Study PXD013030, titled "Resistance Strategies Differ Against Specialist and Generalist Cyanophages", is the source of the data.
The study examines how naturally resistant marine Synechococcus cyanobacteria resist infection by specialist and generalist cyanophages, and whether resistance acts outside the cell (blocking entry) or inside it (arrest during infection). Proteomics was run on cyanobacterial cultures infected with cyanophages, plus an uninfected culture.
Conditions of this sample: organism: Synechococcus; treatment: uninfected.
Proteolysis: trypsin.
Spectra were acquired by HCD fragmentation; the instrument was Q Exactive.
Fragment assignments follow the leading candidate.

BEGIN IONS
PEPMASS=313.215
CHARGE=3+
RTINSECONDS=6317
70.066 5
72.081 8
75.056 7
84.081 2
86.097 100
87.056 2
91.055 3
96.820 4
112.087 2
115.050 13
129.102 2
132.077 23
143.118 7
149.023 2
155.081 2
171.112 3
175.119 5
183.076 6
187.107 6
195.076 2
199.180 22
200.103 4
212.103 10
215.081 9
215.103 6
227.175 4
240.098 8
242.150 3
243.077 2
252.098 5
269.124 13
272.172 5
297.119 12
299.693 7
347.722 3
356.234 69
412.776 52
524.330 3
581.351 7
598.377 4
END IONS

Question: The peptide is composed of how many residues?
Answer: 8 residues.

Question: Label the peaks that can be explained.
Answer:
175.119	y1 +R
272.172	y2 +P
598.377	y5 +GLR
299.693	y5(2+)
356.234	y6(2+) +I
412.776	y7(2+) +L
227.175	b2 +LL
524.330	y4-NH3
581.351	y5-NH3
347.722	y6-NH3(2+)
199.180	a2
143.118	IG-CO internal
171.112	IG internal
70.066	immonium P
86.097	immonium L/I
112.087	immonium R-NH3

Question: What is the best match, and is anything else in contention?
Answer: LLIGLRPR
Probability correct: 0.99

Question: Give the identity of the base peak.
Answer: The ion observed at m/z 86.097 is immonium L/I. It represents the immonium ion of leucine or isoleucine.

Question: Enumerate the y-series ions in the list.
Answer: y1, y2, y5, y6 and y7.

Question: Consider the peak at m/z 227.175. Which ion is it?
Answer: What appears at m/z 227.175 is b2, namely the first 2 residues (LL), charge 1+.

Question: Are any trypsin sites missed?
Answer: No, none.